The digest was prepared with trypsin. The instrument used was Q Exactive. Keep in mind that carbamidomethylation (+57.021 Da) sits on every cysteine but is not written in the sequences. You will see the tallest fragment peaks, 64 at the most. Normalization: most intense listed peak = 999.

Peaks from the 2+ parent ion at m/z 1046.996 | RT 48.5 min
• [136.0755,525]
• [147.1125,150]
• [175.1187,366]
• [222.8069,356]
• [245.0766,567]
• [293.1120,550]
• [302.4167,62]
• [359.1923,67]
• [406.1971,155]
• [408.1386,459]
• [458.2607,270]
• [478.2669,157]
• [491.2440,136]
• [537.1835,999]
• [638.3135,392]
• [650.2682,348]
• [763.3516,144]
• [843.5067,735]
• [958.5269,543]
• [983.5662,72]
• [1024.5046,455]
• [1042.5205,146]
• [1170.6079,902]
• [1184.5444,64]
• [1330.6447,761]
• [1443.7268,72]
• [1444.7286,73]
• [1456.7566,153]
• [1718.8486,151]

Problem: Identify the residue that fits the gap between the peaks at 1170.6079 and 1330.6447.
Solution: The observed gap, 160.0368, agrees with the residue mass of cysteine (C) with carbamidomethylation, 160.0306.

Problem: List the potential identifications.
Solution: DEYELLCPDN[Deamidated]TRKPVDK (confidence 0.99)

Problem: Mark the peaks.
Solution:
* 136.0755 = imm(Y)
* 147.1125 = y1+
* 245.0766 = b2+
* 293.1120 = int. EY
* 406.1971 = int. YEL
* 408.1386 = b3+
* 458.2607 = y4+
* 537.1835 = b4+
* 650.2682 = b5+
* 763.3516 = b6+
* 843.5067 = y7+
* 958.5269 = y8+
* 1170.6079 = y10+
* 1330.6447 = y11+
* 1443.7268 = y12+
* 1444.7286 = y12+ 13C